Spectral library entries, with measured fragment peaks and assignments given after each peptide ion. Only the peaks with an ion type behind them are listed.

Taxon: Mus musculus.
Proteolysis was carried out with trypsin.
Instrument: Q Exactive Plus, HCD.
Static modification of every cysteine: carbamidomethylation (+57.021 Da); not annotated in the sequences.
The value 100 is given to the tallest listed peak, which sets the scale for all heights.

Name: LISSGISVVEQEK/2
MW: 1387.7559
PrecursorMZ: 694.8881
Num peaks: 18
101.071 15 Imm-Q
129.102 21 y(1)-H2O
130.086 12 y(1)-NH3
147.113 19 y(1)
199.180 100 a(2)
227.175 36 b(2)
296.196 12 b(3)-H2O
345.176 8 int ISSG
386.204 8 y(3)-H2O
515.243 11 y(4)-H2O
533.255 22 y(4)
632.324 23 y(5)
731.395 9 y(6)
818.426 44 y(7)
931.502 7 y(8)
988.534 15 y(9)
1075.558 19 y(10)
1162.592 62 y(11)
Conf.: secure